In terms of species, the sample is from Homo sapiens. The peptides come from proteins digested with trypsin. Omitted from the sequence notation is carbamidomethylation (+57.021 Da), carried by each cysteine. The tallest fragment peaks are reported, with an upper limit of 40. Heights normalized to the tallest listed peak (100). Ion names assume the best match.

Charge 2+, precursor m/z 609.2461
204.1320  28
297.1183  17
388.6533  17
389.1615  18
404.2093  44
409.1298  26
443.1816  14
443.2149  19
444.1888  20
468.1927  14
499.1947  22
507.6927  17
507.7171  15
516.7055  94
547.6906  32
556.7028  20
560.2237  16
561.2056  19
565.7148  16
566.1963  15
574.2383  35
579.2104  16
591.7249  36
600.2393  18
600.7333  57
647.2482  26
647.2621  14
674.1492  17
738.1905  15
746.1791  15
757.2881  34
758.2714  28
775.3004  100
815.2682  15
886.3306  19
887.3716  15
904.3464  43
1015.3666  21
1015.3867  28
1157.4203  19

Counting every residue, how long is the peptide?
Its length is 10 residues.

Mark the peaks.
204.1320 is y2 | 404.2093 is y4 | 647.2482 is y5 | 775.3004 is y6 | 904.3464 is y7 | 516.7055 is y8^2 | 443.1816 is b4 | 757.2881 is y6-H2O | 758.2714 is y6-NH3 | 886.3306 is y7-H2O | 1015.3867 is y8-NH3 | 507.6927 is y8-H2O^2 | 297.1183 is b3-NH3 | 600.2393 is parent-H2O^2 | 600.7333 is parent-NH3^2

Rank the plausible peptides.
#1 ANQEQY[+79.9663]AEGK (99%)

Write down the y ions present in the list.
y2, y4, y5, y6, y7 and y8.